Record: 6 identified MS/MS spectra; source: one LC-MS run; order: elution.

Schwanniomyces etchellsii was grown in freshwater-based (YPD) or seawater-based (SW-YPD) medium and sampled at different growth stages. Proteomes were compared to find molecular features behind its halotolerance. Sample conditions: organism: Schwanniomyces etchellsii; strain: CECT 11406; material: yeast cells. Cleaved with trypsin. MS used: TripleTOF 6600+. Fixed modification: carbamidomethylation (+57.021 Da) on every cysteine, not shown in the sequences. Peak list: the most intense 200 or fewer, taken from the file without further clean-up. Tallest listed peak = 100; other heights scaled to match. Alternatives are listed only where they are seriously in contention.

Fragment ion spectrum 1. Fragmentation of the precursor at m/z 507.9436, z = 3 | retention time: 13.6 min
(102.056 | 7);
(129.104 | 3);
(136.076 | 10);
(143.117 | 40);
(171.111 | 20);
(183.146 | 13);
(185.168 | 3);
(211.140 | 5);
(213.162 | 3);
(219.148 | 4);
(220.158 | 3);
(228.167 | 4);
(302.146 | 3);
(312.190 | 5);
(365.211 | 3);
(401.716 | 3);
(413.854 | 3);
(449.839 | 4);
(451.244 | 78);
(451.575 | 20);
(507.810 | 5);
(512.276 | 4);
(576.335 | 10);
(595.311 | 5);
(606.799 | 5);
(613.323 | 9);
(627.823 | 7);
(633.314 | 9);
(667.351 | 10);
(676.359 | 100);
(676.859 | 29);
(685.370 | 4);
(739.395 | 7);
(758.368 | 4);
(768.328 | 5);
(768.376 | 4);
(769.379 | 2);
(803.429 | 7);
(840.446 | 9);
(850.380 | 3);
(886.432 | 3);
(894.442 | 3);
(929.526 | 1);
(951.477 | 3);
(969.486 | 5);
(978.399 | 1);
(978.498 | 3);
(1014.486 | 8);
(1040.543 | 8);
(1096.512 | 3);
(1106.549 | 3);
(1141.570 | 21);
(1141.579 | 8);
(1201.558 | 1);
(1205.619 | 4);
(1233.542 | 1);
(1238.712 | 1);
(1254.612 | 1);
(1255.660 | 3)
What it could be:
1. AVPLTAETYSDKVK, probability 99%
Observed mass: 1520.809 Da
Order not shown by the fragments: A1-V2, T5-A6, S10-K14
Peak identities:
676.359 y12^2
451.244 y12^3
143.117 a2
676.859 y12^2 iso1
1141.570 y10
171.111 b2
451.575 y12^3 iso1
576.335 y5
667.351 y12-H2O^2
136.076 immonium Y
840.446 y7
739.395 y6
627.823 y11^2
969.486 y8
312.190 internal-PLT
951.477 y8-H2O

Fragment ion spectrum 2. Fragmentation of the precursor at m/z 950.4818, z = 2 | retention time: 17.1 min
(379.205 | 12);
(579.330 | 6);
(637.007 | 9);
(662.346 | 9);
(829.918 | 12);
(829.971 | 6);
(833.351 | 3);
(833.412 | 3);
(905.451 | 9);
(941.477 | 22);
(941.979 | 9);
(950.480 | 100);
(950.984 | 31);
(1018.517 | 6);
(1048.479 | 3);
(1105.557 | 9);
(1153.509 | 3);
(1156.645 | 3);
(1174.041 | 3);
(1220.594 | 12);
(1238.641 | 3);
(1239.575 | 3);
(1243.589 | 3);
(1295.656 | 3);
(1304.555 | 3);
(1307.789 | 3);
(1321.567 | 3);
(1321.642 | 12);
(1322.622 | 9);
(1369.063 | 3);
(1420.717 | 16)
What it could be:
1. GAIHTVTDSINEGAPVYR, probability 90%
Observed mass: 1898.949 Da
Order not shown by the fragments: G1-I3, N11-R18
Peak identities:
950.480 parent^2
950.984 parent^2 iso1
941.477 parent-H2O^2
1420.717 y13
379.205 b4
829.918 y15^2
1220.594 y11
1321.642 y12
905.451 y8
941.979 parent-H2O^2 iso1
1105.557 y10
579.330 b6
1018.517 y9

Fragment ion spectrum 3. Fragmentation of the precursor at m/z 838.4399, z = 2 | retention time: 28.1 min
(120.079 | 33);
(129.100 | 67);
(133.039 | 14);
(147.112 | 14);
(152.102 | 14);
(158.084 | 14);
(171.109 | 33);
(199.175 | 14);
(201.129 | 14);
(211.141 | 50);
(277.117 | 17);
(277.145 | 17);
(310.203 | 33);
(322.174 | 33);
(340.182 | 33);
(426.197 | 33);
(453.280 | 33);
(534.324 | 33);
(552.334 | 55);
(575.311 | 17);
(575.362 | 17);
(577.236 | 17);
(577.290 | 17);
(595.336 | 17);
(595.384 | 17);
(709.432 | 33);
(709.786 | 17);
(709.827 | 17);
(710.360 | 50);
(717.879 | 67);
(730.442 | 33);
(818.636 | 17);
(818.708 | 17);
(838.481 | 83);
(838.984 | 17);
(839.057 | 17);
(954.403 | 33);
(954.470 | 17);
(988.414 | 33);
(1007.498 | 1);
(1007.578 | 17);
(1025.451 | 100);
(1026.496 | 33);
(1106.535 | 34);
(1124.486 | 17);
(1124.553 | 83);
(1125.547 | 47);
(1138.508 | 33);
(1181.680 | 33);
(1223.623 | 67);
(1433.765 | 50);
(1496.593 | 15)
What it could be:
1. ELPLVVADEFESVTK, probability 90%
Observed mass: 1674.865 Da
Order not shown by the fragments: E1-L2, V6-E9, F10-T14
Peak identities:
1124.553 y10
1223.623 y11
552.334 b5
710.360 y6
1433.765 y13
1125.547 y10 iso1
1106.535 y10-H2O
120.079 immonium F
322.174 b3-H2O
340.182 b3
453.280 b4
534.324 b5-H2O
147.112 y1

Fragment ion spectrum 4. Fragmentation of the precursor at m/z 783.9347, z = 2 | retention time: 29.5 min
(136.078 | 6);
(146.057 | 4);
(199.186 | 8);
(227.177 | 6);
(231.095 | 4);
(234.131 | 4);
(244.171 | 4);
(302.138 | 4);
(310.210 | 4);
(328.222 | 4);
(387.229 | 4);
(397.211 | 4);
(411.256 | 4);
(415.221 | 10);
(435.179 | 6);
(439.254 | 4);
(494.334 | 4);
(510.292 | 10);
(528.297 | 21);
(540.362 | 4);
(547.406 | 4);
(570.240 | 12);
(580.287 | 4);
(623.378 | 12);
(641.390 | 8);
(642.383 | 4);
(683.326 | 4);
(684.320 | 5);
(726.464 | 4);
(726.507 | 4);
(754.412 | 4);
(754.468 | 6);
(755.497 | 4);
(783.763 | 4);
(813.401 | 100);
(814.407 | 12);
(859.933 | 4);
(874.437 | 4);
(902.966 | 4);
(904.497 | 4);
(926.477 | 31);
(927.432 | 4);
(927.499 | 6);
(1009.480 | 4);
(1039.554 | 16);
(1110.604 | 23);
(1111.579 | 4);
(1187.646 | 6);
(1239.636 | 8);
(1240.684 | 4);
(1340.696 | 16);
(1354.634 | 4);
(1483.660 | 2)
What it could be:
1. LLTEALIPEIDDPK, probability 90%
Observed mass: 1565.855 Da
Order not shown by the fragments: P8-K14
Peak identities:
813.401 y7
926.477 y8
1110.604 y10
528.297 b5
1039.554 y9
1340.696 y12
814.407 y7 iso1
570.240 internal-PEIDD
623.378 b6-H2O
510.292 b5-H2O
641.390 b6
1239.636 y11
227.177 b2
754.468 b7
231.095 internal-TE
310.210 b3-H2O
328.222 b3
439.254 b4-H2O

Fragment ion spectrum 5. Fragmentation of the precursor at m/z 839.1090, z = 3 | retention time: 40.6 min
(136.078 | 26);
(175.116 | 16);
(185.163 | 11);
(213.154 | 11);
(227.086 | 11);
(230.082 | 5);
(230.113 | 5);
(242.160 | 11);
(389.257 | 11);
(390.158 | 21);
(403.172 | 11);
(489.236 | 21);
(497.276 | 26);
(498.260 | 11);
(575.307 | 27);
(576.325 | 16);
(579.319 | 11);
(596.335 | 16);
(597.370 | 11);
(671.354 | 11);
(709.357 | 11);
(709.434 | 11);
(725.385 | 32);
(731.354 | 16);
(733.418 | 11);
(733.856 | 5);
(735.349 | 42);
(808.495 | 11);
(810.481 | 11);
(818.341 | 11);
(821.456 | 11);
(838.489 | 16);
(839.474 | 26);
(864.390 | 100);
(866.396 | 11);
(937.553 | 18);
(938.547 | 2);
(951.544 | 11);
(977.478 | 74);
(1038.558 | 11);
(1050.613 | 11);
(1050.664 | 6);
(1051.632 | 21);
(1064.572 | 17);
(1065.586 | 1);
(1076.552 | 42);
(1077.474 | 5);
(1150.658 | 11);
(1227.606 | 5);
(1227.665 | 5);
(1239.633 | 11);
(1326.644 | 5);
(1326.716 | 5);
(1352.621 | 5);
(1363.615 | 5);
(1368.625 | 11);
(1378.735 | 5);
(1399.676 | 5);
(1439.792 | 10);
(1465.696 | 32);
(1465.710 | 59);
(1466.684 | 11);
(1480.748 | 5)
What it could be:
1. LVPGQTIVEIPEYVLECGETLR, probability 99%
Observed mass: 2514.305 Da
Order not shown by the fragments: L1-T6, E12-Y13, G18-E19, T20-L21
Peak identities:
864.390 y7
977.478 y8
735.349 y6
1076.552 y9
1465.696 y12
575.307 y5
136.078 immonium Y
497.276 internal-PGQTI
489.236 y8^2
937.553 b9
175.116 y1
596.335 b6
185.163 a2
389.257 y3
579.319 b6-NH3
709.434 b7
808.495 b8
1050.613 b10
1368.625 y11
1439.792 b13
230.113 internal-QT

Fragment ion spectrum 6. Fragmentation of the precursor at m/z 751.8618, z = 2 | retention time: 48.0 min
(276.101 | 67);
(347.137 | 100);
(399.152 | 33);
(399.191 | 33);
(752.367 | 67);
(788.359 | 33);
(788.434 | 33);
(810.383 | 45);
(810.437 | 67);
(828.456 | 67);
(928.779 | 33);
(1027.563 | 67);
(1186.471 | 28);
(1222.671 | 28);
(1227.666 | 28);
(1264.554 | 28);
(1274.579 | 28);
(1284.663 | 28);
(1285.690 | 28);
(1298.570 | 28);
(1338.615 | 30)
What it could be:
1. SMGAEAFVDFLTSK, probability 90%
Observed mass: 1501.709 Da
Order not shown by the fragments: S1-M2, A6-K14
Peak identities:
347.137 b4
276.101 b3
1027.563 y9
1338.615 b13-H2O
1284.663 y12